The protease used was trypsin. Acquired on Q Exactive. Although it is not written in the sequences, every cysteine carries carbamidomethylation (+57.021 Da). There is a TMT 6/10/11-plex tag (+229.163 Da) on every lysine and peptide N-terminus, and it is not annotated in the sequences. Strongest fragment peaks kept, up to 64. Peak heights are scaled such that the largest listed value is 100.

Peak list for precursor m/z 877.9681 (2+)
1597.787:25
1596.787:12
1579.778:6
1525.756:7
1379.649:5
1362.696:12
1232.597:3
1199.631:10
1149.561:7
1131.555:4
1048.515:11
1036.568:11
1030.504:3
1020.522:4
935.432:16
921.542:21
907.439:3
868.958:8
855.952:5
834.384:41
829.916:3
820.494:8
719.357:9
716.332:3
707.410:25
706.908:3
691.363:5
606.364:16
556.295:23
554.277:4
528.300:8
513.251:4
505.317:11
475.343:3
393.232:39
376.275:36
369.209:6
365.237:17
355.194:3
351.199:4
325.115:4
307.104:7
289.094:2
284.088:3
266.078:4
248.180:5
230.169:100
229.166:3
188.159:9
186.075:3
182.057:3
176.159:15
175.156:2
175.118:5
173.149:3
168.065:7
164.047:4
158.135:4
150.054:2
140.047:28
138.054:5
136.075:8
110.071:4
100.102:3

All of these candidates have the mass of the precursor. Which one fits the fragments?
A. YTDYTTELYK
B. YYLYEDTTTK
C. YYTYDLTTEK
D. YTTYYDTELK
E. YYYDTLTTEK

E = YYYDTLTTEK.

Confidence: 0.99
Peaks accounted for:
136.08 Y immonium
230.17 cleaved tag
365.24 a(1)
376.28 y(1)
393.23 b(1)
505.32 y(2)
528.30 a(2)
556.30 b(2)
606.36 y(3)
691.36 a(3)
707.41 y(4)
719.36 b(3)
820.49 y(5)
834.38 b(4)
868.96 prec-H2O^2
907.44 a(5)
921.54 y(6)
935.43 b(5)
1020.52 a(6)
1030.50 b(6)-H2O
1036.57 y(7)
1048.52 b(6)
1131.56 b(7)-H2O
1149.56 b(7)
1199.63 y(8)
1232.60 b(8)-H2O
1362.70 y(9)
1379.65 b(9)